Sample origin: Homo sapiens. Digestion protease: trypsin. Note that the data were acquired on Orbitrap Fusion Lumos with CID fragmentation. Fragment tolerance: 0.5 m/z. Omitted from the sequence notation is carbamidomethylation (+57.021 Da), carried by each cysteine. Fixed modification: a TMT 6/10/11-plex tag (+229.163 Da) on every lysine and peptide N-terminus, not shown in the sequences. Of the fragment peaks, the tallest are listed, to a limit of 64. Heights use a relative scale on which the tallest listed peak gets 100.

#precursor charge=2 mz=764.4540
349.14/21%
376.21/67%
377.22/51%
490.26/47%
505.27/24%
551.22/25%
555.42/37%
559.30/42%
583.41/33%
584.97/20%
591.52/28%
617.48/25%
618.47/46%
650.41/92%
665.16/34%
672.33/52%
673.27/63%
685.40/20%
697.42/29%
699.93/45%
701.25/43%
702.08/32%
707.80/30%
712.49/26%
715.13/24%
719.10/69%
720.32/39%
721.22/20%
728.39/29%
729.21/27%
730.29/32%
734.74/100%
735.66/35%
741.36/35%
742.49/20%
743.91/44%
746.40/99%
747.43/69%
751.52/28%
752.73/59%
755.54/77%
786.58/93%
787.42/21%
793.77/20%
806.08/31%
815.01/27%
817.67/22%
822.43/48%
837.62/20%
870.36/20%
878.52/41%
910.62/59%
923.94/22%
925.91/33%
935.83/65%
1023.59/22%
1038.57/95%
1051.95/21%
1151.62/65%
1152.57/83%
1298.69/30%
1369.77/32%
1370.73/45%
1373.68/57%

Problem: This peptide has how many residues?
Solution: Residue count: 8.

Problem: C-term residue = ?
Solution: Lysine, K.

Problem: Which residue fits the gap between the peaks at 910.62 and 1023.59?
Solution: Peak-to-peak difference 112.97; matches leucine or isoleucine (L/I), residue mass 113.08.

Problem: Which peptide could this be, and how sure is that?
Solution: FLCIFLEK
Chance of being right: 99%

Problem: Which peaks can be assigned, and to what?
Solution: 349.14 -> a1, 376.21 -> y1, 490.26 -> b2, 505.27 -> y2, 618.47 -> y3, 650.41 -> b3, 755.54 -> precursor-18(2+), 878.52 -> y5, 910.62 -> b5, 1023.59 -> b6, 1038.57 -> y6, 1151.62 -> y7, 1152.57 -> b7

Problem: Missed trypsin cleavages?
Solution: Zero.

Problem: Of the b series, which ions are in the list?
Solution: b2, b3, b5, b6 and b7.

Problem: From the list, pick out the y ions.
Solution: y1, y2, y3, y5, y6 and y7.

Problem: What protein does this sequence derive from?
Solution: DNA-dependent protein kinase catalytic subunit (PRKDC, P78527), residues 88 to 95.